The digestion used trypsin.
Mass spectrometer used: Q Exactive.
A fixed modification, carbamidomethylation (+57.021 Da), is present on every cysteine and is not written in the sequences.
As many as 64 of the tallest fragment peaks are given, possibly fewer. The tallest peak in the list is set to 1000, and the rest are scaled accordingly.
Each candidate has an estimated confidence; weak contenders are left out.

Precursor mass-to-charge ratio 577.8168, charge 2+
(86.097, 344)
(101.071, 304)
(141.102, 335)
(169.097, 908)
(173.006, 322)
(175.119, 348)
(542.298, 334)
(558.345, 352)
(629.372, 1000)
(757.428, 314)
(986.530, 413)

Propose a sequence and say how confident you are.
{"APTQQAIGAAAR": 0.99}

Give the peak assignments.
86.097 immonium L/I
101.071 immonium Q
141.102 a2
169.097 b2
175.119 y1
542.298 y11^2
629.372 y7
757.428 y8
986.530 y10